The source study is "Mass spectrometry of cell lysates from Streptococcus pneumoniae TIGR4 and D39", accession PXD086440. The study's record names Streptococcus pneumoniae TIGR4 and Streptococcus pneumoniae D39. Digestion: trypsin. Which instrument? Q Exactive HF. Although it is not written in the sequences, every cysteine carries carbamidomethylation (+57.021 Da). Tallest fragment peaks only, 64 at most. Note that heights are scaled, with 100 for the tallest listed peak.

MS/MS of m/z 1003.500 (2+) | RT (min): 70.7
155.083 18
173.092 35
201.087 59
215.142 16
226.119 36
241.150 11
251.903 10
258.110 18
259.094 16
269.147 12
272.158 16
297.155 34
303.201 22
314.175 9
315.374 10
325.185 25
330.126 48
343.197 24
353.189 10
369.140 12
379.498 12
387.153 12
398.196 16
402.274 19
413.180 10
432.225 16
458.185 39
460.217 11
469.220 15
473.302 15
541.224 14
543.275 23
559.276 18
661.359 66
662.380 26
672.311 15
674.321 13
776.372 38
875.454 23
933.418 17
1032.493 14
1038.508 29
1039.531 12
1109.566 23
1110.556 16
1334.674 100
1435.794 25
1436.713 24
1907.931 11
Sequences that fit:
1) AEEAGITPQAYVDGMAVGVK | 0.99
PTMs: none; Elemental formula: C87H140N22O30S; Calculated mass: 2004.9826 Da; Bond coverage: 11 of 19; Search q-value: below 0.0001; From protein: Methionine--tRNA ligase (metG, P67580); Position in protein: 61-80; Measured neutral mass: 2004.985 Da; Order taken from the database: A1-E2, A4-G5, I6-T7, P8-Q9, V12-D13, G14-M15, G18-K20
Fragment matches:
- y13, 1334.674
- y7, 661.359
- b2, 201.087
- b3, 330.126
- b5, 458.185
- internal PQ, 226.119
- a2, 173.092
- internal PQA, 297.155
- y10, 1038.508
- internal AGIT, 343.197
- y9, 875.454
- y11, 1109.566
- y3, 303.201
- y4, 402.274
- internal GIT, 272.158
- y5, 473.302
- b7, 672.311
- internal PQAY, 460.217